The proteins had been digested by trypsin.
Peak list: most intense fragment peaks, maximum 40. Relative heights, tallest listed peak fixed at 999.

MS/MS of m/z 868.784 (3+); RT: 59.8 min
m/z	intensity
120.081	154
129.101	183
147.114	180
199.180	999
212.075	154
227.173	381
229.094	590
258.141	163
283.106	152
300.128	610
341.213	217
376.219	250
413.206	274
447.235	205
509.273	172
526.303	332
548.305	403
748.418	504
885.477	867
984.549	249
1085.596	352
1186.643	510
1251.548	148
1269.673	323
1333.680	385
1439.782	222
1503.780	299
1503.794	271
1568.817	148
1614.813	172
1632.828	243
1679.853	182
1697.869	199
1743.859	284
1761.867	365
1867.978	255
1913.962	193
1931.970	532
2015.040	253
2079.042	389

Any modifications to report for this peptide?
Yes, record oxidation on M13.

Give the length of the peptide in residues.
Length: 24 residues.

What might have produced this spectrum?
IINNAFGIEEGLM[Oxidation]TTVHSITATQK [firm, 99%]

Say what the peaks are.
{"y1": 147.11, "y3": 376.22, "y5": 548.31, "y7": 748.42, "y8": 885.48, "y9": 984.55, "y10": 1085.60, "y11": 1186.64, "y12": 1333.68, "y14": 1503.78, "y15": 1632.83, "y16": 1761.87, "y18": 1931.97, "y19": 2079.04, "b2": 227.17, "b3": 341.21, "b5": 526.30, "y1-H2O": 129.10, "y2-NH3": 258.14, "y12-CH4SO": 1269.67, "y14-CH4SO": 1439.78, "y15-H2O": 1614.81, "y16-CH4SO": 1697.87, "y16-H2O": 1743.86, "y18-CH4SO": 1867.98, "y18-H2O": 1913.96, "y19-CH4SO": 2015.04, "b5-NH3": 509.27, "a2": 199.18, "internal-NN": 229.09, "internal-NNA": 300.13, "F immonium": 120.08}

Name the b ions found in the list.
b2, b3 and b5.

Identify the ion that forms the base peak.
m/z 199.180 corresponds to a2, i.e. the first 2 residues (II), charge 1+, minus CO.

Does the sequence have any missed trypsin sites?
No missed cleavages.